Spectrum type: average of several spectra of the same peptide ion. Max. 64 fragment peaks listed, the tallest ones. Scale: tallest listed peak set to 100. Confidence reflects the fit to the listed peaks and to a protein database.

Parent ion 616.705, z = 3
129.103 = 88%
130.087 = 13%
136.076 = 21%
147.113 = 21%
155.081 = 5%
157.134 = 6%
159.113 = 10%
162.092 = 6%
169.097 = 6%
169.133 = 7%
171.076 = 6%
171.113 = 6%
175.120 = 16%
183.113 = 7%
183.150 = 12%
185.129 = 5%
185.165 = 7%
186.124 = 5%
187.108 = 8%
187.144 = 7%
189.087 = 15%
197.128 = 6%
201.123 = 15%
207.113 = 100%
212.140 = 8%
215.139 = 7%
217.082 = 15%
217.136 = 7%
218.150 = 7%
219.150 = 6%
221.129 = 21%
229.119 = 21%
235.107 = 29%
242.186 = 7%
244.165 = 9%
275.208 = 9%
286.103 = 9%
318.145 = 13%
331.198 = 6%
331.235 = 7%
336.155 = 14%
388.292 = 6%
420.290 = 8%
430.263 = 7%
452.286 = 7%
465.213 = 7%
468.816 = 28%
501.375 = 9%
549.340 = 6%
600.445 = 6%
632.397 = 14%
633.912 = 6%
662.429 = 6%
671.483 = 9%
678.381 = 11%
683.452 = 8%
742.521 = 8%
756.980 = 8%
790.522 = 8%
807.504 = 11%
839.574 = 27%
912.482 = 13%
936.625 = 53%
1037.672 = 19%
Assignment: SFTFVTKTPPAAVLLKK
Est. probability: 99%
Alternatives: none
Modifications: none | Formula: C89H146N20O22 | Monoisotopic mass: 1847.0921 Da | Bonds covered: 14 of 16 | Order taken from the database: S1-F2, T6-K7
Peaks accounted for: 129.103 [y1-H2O] | 130.087 [y1-NH3] | 147.113 [y1] | 169.097 [internal-PA] | 171.113 [internal-AV] | 183.113 [internal-VT-H2O] | 201.123 [internal-VT] | 207.113 [a2] | 235.107 [b2] | 242.186 [internal-LK] | 275.208 [y2] | 318.145 [b3-H2O] | 331.198 [internal-TKT] | 336.155 [b3] | 388.292 [y3] | 420.290 [y8^2] | 430.263 [internal-VTKT] | 452.286 [internal-PAAVL] | 465.213 [b4-H2O] | 468.816 [y9^2] | 501.375 [y4] | 549.340 [internal-PPAAVL] | 600.445 [y5] | 633.912 [y12^2] | 671.483 [y6] | 683.452 [y13^2] | 742.521 [y7] | 756.980 [y14^2] | 807.504 [y15^2] | 839.574 [y8] | 912.482 [b8] | 936.625 [y9] | 1037.672 [y10]

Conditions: The sample was sourced from Escherichia coli. Note that fragmentation was by HCD.